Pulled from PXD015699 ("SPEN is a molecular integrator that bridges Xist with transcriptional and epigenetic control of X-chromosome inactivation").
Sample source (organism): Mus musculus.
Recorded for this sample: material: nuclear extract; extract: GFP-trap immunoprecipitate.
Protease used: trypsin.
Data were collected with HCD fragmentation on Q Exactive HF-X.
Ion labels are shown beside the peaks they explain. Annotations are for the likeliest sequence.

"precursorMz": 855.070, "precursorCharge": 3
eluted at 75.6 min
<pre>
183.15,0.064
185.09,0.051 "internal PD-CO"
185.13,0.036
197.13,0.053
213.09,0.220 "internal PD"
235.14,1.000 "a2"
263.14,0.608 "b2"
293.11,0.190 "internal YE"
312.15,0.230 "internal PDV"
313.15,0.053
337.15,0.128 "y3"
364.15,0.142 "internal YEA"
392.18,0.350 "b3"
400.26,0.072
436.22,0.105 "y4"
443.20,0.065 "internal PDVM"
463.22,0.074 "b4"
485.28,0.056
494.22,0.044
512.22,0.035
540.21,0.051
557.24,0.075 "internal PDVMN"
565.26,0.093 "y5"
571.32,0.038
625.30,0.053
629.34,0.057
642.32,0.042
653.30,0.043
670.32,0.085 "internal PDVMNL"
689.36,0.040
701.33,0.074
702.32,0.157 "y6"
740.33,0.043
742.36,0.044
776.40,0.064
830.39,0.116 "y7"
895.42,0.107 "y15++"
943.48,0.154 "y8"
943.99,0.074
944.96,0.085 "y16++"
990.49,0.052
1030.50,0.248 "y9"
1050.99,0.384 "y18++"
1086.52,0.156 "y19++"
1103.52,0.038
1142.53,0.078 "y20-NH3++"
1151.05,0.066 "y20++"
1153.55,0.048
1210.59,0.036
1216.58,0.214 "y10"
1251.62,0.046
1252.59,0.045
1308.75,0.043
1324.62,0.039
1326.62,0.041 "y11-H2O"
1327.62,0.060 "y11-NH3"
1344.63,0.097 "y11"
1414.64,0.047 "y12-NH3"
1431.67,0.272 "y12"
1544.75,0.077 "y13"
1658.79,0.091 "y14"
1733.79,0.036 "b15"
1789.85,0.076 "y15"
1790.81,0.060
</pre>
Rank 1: VYEAPDVMNLSQWSLQHEVSCK
Match confidence: secure
Modifications: none
Bond coverage: 17 of 21
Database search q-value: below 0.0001
Source protein: Nucleoporin SEH1 (Seh1l, Q8R2U0)
Protein positions: 141-162
Protein's organism: Mus musculus
Precursor neutral mass: 2562.188 Da